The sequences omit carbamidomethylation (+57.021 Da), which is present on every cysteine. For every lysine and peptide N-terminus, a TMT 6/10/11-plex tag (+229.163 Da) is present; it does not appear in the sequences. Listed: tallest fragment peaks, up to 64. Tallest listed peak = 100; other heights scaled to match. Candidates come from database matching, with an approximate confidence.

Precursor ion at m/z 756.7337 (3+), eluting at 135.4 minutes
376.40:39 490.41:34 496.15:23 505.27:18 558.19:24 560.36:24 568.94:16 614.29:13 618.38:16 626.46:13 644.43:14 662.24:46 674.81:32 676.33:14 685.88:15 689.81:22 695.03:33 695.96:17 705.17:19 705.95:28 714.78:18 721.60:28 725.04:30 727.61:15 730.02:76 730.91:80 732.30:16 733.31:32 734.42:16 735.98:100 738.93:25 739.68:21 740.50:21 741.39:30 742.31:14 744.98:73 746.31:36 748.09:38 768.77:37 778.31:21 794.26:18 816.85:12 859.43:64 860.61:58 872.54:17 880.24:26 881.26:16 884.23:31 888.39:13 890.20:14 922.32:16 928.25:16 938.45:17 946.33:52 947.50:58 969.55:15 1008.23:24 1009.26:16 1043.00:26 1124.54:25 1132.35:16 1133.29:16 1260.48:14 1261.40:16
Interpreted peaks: y1 376.40, y2 490.41, b2 505.27, y7^2 568.94, y3 618.38, y8^2 662.24, b9-H2O^2 685.88, b9^2 695.03, y9^2 705.17, y4 733.31, y4 13C 734.42, b4 746.31, b10^2 768.77, b11-H2O^2 816.85, b5 859.43, y5 880.24, y5 13C 881.26, b12^2 890.20, y13^2 or b6 946.33, y6 1008.23, y6 13C 1009.26, b7 1132.35, b8 1260.48
Assignment: FQQILSWQQM[Oxidation]DQNK (confidence 0.99)
Molecular formula: C95[13C]8H160N24[15N]2O29S
Calculated monoisotopic mass: 2267.1774 Da
Precursor mass error: +0.8 ppm
Bonds covered: 11 of 13
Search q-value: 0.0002
Protein: E3 ubiquitin-protein ligase LRSAM1 (LRSAM1, Q6UWE0)
Location: 428-441
Species: Homo sapiens
Precursor neutral mass: 2267.179 Da

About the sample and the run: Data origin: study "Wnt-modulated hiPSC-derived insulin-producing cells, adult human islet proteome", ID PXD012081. The sample material stems from Homo sapiens. The study tests whether modulating Wnt signalling (WNT3A, WNT4, WNT5A, WNT5B, WNT5A plus WNT5B, or the tankyrase inhibitor G007-LK) helps hiPSC-derived stage 7 insulin-producing cells mature toward adult human islets. Cells from three hiPSC lines at stages S6, S7 day 7, S7 day 14 and Wnt-modulated S7 cells, together with pooled adult human islets, were compared by TMT 11-plex global proteomics. Each LC-MS run is one basic-pH fraction of a multiplexed pool, so each run holds all conditions. Sample details: run type: fraction series; material: hiPSC-derived pancreatic endocrine cells and adult pancreatic islets (mixed in TMT pool); extract: basic pH reversed-phase peptide fraction. The enzyme used for digestion was trypsin. Instrument: Orbitrap Fusion; fragmentation: CID. Fragment masses are of low resolution, good to about 0.5 m/z.